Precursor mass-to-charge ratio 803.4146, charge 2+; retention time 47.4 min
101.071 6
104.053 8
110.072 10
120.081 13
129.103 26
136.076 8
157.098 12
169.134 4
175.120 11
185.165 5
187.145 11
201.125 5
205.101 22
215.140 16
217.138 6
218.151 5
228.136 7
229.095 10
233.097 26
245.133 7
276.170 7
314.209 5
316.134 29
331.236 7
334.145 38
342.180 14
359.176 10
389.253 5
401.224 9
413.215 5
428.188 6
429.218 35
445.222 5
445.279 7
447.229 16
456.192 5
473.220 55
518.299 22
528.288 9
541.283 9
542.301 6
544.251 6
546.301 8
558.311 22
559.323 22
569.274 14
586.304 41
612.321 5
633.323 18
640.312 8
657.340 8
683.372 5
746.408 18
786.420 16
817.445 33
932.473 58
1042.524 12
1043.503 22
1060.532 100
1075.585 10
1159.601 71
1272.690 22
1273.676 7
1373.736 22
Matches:
1) TMTLVQDALDEITR (0.99)
Chemical formula: C67H116N18O25S
Calculated monoisotopic mass: 1604.8080 Da
Intensity explained: 61%
Cleavages seen: 12 of 13
Taxon: Nitratidesulfovibrio vulgaris
Observed mass: 1604.815 Da
Residues whose order the peaks leave open: T1-M2
Annotated peaks: [(101.07, "immonium Q"), (104.05, "immonium M"), (175.12, "y1"), (187.15, "int. TL-CO"), (205.10, "a2"), (215.14, "int. TL"), (228.14, "int. VQ"), (233.10, "b2"), (276.17, "y2"), (314.21, "int. TLV"), (316.13, "b3-H2O"), (334.15, "b3"), (389.25, "y3"), (429.22, "b4-H2O"), (447.23, "b4"), (518.30, "y4"), (528.29, "b5-H2O"), (546.30, "b5"), (633.32, "y5"), (746.41, "y6"), (817.45, "y7"), (932.47, "y8"), (1042.52, "y9-H2O"), (1043.50, "y9-NH3"), (1060.53, "y9"), (1159.60, "y10"), (1272.69, "y11"), (1373.74, "y12")]

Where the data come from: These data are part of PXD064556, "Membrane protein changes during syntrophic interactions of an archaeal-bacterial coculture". The study's record names Nitratidesulfovibrio vulgaris str. Hildenborough and Methanococcus maripaludis S2. The sample: material: whole cells; medium: CCMA medium, anaerobic, 37 °C; time: stationary phase. Protein digestion was performed with trypsin. Instrument used: Orbitrap Exploris 480. Fragmentation used: HCD.